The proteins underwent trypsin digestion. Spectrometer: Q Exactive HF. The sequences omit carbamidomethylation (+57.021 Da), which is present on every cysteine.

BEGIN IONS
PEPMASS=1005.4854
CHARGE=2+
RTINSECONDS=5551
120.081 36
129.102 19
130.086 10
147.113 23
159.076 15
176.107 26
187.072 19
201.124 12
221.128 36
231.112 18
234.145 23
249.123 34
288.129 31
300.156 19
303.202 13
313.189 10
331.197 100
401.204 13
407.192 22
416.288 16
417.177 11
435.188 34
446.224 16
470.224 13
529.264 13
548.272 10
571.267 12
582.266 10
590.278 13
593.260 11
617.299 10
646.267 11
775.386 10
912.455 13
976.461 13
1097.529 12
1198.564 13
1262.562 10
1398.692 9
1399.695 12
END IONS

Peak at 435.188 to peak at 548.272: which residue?
gap=113.084; residue=leucine or isoleucine (L/I); residue mass=113.084

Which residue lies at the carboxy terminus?
The residue is lysine (K).

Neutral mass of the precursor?
The calculation (m/z − 1.00728) × 2 returns 2008.956 Da.

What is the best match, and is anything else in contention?
FTGEISLTGQHFVM[Oxidation]DPSK
Estimated confidence: firm

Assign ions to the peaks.
120.081 (imm F) | 129.102 (y1-H2O) | 130.086 (y1-NH3) | 147.113 (y1) | 159.076 (int. TG) | 187.072 (int. GE) | 201.124 (int. IS) | 221.128 (a2) | 231.112 (b2-H2O) | 234.145 (y2) | 249.123 (b2) | 300.156 (int. GEI) | 313.189 (y3-H2O) | 331.197 (y3) | 401.204 (int. TGEI) | 407.192 (a4) | 417.177 (b4-H2O) | 435.188 (b4) | 446.224 (y4) | 529.264 (y5-CH4SO) | 548.272 (b5) | 593.260 (y5) | 617.299 (b6-H2O) | 912.455 (y8-CH4SO) | 976.461 (y8) | 1399.695 (b13-H2O)